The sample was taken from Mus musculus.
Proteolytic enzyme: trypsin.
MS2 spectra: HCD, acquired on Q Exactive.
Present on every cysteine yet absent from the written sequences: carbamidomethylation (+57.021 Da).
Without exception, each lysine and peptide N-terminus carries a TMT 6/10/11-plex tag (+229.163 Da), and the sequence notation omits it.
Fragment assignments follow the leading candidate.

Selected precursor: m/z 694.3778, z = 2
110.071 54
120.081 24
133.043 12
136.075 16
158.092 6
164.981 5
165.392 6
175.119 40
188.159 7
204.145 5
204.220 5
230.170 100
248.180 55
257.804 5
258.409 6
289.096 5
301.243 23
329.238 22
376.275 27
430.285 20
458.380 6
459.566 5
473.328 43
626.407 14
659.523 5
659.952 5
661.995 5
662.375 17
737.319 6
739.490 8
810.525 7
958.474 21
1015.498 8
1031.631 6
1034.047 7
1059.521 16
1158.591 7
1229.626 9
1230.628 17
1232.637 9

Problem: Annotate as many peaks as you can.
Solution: y1 at 175.12, y8 at 958.47, y9 at 1059.52, b1 at 329.24, b2 at 430.29, b4 at 626.41, b5 at 739.49, b6 at 810.53, y1-NH3 at 158.09, a1 at 301.24, Imm-C(cam) at 133.04, intact tag at 230.17

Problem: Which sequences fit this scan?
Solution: VTPVLACQDR, probability 99%

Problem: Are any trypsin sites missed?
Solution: There are none.